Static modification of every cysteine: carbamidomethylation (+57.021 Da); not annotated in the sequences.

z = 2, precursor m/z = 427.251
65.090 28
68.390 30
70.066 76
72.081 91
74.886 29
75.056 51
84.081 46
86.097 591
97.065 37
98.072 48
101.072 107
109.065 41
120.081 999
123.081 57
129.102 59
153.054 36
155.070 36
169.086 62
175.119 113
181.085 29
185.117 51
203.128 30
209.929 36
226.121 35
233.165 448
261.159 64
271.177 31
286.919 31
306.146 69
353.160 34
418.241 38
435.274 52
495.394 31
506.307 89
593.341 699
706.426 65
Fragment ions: y1 (175.119) | y3 (435.274) | y4 (506.307) | y5 (593.341) | y6 (706.426) | b2 (261.159) | y2-NH3 (271.177) | a2 (233.165) | precursor-H2O++ (418.241) | internal-SAF (306.146) | imm L/I (86.097) | imm F (120.081)
Call: FLSAFLR (prob. 99%)
Modified residues: none; Theoretical neutral mass: 852.4858 Da; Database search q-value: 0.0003; Protein: MobA-like NTP transferase domain-containing protein (ANACAC_03749, B0MJD7); Residues: 118-124; Neutral mass: 852.487 Da

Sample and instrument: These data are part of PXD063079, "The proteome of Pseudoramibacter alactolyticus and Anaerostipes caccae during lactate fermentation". Organisms in this study: Anaerostipes caccae and Pseudoramibacter alactolyticus. The sample: material: cells; time: mid-exponential phase. Proteins were subjected to digestion with trypsin. Mass spectrometer: Q Exactive. Fragmentation method: HCD.